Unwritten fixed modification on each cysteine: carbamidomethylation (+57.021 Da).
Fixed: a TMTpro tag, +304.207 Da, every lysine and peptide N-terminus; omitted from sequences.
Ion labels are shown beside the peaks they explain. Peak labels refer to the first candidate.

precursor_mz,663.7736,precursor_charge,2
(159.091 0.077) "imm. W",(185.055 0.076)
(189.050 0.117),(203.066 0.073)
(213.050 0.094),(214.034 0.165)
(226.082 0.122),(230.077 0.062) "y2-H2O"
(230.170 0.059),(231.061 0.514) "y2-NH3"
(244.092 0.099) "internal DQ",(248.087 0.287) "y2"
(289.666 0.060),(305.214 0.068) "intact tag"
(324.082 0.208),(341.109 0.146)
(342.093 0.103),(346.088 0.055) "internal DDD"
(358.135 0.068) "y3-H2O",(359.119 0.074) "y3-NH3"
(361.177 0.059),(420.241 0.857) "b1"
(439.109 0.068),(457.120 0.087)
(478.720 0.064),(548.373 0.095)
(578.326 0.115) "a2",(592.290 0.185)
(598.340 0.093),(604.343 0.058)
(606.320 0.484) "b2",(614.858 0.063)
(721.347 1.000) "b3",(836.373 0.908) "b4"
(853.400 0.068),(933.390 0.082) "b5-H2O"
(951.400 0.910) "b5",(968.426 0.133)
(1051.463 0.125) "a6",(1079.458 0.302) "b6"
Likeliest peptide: DWDDDQND
Confidence: near certain
Could also be: none
Calculated mass: 1325.5332 Da; Error: -0.4 ppm; Share of listed intensity explained: 73%; Cleavages seen: 6 of 7; Protein match: T-complex protein 1 subunit theta (CCT8, P50990); Location: 541-548

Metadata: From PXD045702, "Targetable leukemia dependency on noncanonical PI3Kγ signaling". The origin of the sample is Homo sapiens. The sample: extract: phosphopeptide enrichment (Fe-NTA). Proteins were proteolysed with trypsin. Instrument: Orbitrap Fusion Lumos, HCD.